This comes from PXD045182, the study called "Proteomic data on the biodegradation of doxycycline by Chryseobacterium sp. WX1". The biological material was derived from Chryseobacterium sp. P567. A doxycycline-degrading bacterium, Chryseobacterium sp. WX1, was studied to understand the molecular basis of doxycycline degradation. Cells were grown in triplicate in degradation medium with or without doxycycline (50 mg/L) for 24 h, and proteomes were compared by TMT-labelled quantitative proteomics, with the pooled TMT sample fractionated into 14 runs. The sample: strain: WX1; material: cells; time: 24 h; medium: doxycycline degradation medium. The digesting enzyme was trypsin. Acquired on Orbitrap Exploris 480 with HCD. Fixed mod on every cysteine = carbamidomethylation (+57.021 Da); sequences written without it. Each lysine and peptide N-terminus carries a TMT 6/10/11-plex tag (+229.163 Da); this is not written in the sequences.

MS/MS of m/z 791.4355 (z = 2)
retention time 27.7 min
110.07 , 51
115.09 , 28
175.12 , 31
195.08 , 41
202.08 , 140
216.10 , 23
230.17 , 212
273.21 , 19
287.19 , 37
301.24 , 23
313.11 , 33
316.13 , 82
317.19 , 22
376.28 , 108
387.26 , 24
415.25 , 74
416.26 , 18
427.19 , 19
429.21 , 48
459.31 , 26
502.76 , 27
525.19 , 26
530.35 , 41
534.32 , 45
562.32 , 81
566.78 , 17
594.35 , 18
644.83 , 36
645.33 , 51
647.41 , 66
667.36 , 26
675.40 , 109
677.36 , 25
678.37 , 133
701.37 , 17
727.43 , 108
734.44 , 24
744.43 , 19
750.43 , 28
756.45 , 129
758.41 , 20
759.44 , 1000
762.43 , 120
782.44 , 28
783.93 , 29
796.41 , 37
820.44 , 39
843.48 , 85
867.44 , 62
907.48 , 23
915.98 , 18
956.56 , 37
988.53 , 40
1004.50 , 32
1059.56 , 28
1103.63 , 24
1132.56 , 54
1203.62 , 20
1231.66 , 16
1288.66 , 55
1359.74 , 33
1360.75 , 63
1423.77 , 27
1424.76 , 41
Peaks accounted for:
m/z 376.28: y1
m/z 594.35: y3
m/z 820.44: y5
m/z 907.48: y6
m/z 287.19: b1
m/z 415.25: b2
m/z 562.32: b3
m/z 675.40: b4
m/z 762.43: b5
m/z 988.53: b7
m/z 387.26: a2
m/z 534.32: a3
m/z 647.41: a4
m/z 734.44: a5
m/z 782.44: precursor-H2O^2+
m/z 230.17: tag ion
Peptide: GQFLSPESMK
Match confidence: 0.55
Next best: GQFLSPEAM[Oxidation]K 0.25
Different peptides fit this precursor.